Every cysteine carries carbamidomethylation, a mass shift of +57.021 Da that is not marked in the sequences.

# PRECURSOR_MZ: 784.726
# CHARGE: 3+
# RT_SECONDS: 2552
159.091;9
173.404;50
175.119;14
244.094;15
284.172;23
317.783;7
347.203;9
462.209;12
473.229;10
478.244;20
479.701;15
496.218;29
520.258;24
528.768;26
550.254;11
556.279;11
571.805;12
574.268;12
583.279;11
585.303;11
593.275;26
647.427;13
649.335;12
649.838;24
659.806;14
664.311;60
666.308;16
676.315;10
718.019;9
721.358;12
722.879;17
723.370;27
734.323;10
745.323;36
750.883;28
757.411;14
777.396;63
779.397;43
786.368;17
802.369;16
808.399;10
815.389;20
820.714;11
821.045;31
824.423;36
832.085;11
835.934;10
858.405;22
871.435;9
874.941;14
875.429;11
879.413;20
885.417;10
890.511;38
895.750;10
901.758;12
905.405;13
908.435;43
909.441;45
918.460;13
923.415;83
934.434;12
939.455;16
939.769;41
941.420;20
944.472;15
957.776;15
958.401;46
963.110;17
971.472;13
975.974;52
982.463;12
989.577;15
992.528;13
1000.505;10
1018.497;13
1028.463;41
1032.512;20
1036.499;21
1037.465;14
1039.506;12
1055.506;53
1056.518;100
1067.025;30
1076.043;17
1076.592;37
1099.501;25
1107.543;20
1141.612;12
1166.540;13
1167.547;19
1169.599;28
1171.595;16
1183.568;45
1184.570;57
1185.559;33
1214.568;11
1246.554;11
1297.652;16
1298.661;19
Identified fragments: y1 +R (175.119); y3 +AT (347.203); y4 +M (478.244); y5 +D (593.275); y6 +A (664.311); y7 +L (777.396); y8 +M (908.435); y9 +F (1055.506); y10 +Q (1183.568); b7 (757.411); b8 +N (871.435); b10 +QG (1056.518); b10++ (528.768); b11 +I (1169.599); b11++ (585.303); b12 +Q (1297.652); b12++ (649.335); b13++ +F (722.879); y10-NH3 (1166.540); y10-H2O++ (583.279); y17-NH3++ (939.455); b9-NH3 (982.463); b10-NH3 (1039.506); b10-NH3++ (520.258); b14-H2O++ (779.397); b15-H2O++ (835.934); a11 (1141.612); y8 M+1 (909.441); y10 M+1 (1184.570); b12 M+1 (1298.661)
Assignment: FGRPIADNQGIQFMLADMATR
Match probability: 0.99
Calculated mass: 2351.1515 Da
Bond coverage: 12 of 20
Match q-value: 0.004
Measured neutral mass: 2351.156 Da
Specificity: one end was not made by the enzyme
Residues the ladder does not order: F1-D7, Q9-G10, A19-T20

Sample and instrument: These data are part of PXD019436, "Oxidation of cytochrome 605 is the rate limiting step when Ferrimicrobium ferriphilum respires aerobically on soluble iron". Sample species: Ferrimicrobium acidiphilum DSM 19497. Recorded for this sample: strain: DSM 19497; material: cells. Digested with trypsin. Fragmentation by HCD; spectra measured on Orbitrap Fusion.